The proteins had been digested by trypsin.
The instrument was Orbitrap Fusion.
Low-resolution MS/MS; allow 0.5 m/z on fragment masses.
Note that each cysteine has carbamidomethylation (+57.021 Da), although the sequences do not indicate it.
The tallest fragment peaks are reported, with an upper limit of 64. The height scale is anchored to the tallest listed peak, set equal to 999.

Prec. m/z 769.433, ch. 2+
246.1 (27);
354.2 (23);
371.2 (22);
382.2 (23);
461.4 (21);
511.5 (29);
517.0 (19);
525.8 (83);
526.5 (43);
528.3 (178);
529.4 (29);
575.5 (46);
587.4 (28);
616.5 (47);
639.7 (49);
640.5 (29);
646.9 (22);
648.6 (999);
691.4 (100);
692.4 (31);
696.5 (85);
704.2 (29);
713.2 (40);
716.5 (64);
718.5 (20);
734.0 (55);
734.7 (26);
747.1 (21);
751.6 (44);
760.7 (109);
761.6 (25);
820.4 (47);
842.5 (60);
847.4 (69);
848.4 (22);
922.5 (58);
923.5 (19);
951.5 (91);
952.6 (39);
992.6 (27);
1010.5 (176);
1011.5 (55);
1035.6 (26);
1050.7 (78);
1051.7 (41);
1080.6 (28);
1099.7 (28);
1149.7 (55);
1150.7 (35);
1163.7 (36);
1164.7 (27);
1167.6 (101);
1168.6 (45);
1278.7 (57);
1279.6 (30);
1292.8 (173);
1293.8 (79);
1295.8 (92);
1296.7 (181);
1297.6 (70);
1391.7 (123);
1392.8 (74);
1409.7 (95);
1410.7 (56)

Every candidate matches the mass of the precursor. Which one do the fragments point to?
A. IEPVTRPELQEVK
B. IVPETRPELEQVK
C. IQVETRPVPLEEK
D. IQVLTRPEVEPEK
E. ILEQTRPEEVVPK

A, namely IEPVTRPELQEVK. The counts of b and y ions that match are 15 for A, 13 for B, 6 for C, 5 for D and 4 for E.

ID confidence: confident, 99%
What each peak is:
246.1	y2+
616.5	y5+
648.6	y11++
696.5	b6+
760.7	parent-H2O++
842.5	y7+
922.5	b8+
923.5	b8+ 13C
1035.6	b9+
1099.7	y9+
1163.7	b10+
1164.7	b10+ 13C
1278.7	y11-NH3+
1279.6	y11-NH3+ 13C
1292.8	b11+
1293.8	b11+ 13C
1295.8	y11+
1391.7	b12+
1392.8	b12+ 13C